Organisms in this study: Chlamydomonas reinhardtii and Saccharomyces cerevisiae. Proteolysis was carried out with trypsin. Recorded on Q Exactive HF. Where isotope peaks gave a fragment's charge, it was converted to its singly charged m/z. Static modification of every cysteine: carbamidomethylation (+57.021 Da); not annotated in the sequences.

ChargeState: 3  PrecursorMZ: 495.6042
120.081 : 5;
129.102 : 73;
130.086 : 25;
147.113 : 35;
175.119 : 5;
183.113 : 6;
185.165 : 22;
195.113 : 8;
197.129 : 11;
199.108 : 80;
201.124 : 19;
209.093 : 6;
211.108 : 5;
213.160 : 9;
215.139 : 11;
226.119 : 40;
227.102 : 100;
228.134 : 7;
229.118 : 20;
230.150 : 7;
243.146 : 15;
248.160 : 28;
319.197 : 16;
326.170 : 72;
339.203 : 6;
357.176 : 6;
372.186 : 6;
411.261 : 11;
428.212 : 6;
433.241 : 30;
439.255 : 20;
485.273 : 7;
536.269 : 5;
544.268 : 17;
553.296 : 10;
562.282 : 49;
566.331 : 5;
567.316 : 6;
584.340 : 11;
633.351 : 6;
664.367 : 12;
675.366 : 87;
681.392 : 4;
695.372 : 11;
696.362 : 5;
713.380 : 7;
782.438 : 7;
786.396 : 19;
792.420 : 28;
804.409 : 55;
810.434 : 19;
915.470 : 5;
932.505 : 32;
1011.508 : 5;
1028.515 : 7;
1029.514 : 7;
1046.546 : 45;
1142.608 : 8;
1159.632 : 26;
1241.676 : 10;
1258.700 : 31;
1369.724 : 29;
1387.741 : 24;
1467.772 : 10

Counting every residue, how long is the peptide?
It contains 13 residues.

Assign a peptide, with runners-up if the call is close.
PEVINKEIENATK [99%]

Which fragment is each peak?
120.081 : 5 n/a;
129.102 : 73 y(1)-H2O;
130.086 : 25 y(1)-NH3;
147.113 : 35 y(1);
175.119 : 5 n/a;
183.113 : 6 n/a;
185.165 : 22 int VI-CO;
195.113 : 8 n/a;
197.129 : 11 n/a;
199.108 : 80 a(2);
201.124 : 19 int EV-CO;
209.093 : 6 b(2)-H2O;
211.108 : 5 int EV-H2O;
213.160 : 9 int VI;
215.139 : 11 n/a;
226.119 : 40 n/a;
227.102 : 100 b(2);
228.134 : 7 int IN;
229.118 : 20 int EV;
230.150 : 7 y(2)-H2O;
243.146 : 15 int NK;
248.160 : 28 y(2);
319.197 : 16 y(3);
326.170 : 72 b(3);
339.203 : 6 n/a;
357.176 : 6 int IEN;
372.186 : 6 int NKE;
411.261 : 11 a(4);
428.212 : 6 int IENA;
433.241 : 30 y(4);
439.255 : 20 b(4);
485.273 : 7 int INKE;
536.269 : 5 b(5)-NH3;
544.268 : 17 y(5)-H2O;
553.296 : 10 b(5);
562.282 : 49 y(5);
566.331 : 5 n/a;
567.316 : 6 n/a;
584.340 : 11 n/a;
633.351 : 6 n/a;
664.367 : 12 b(6)-NH3;
675.366 : 87 y(6);
681.392 : 4 b(6);
695.372 : 11 n/a;
696.362 : 5 n/a;
713.380 : 7 n/a;
782.438 : 7 a(7);
786.396 : 19 y(7)-H2O;
792.420 : 28 b(7)-H2O;
804.409 : 55 y(7);
810.434 : 19 b(7);
915.470 : 5 y(8)-NH3;
932.505 : 32 y(8);
1011.508 : 5 n/a;
1028.515 : 7 n/a;
1029.514 : 7 y(9)-NH3;
1046.546 : 45 y(9);
1142.608 : 8 y(10)-NH3;
1159.632 : 26 y(10);
1241.676 : 10 y(11)-NH3;
1258.700 : 31 y(11);
1369.724 : 29 y(12)-H2O;
1387.741 : 24 y(12);
1467.772 : 10 n/a

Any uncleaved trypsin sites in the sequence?
Missed cleavages: 1; C-terminal to K6.